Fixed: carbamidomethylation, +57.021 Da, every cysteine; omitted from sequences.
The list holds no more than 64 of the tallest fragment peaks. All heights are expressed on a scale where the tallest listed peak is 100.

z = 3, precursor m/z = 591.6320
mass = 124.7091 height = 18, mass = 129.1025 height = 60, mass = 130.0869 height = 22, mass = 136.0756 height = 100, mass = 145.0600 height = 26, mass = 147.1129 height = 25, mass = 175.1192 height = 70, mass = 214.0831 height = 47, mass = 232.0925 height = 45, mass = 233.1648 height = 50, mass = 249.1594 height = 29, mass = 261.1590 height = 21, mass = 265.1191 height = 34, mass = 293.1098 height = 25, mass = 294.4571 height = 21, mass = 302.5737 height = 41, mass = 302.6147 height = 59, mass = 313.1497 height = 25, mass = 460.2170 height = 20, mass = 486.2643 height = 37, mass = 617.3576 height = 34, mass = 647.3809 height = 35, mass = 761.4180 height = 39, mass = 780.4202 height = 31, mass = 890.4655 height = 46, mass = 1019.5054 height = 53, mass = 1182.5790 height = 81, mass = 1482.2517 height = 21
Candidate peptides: {"SGSVFIYEENSSGIKR": "99%"}
Mods: none
Formula: C77H121N21O27
Backbone bonds with an ion: 8 of 15
From protein: Camp independent regulatory protein (ASPBRDRAFT_198711, A0A1L9UBS1)
Residues: 53-68
Measured neutral mass: 1771.874 Da
Stretches of unproven order: S1-G2, V4-I6, S11-K15
Fragment ions:
- 136.0756: imm(Y)
- 145.0600: b2
- 175.1192: y1
- 214.0831: b3-H2O
- 232.0925: b3
- 233.1648: internal-FI-CO
- 261.1590: internal-FI
- 265.1191: internal-YE-CO
- 293.1098: internal-YE
- 313.1497: b4-H2O
- 460.2170: b5-H2O
- 647.3809: y6
- 761.4180: y7
- 890.4655: y8
- 1019.5054: y9
- 1182.5790: y10

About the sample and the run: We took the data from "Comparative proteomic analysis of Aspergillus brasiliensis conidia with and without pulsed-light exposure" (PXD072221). In terms of species, the sample is from Aspergillus brasiliensis CBS 101740. Recorded for this sample: strain: CBS 101740; material: conidia; treatment: untreated control; dose: 0 J/cm2. The digest was prepared with trypsin. The instrument in this experiment was Q Exactive HF.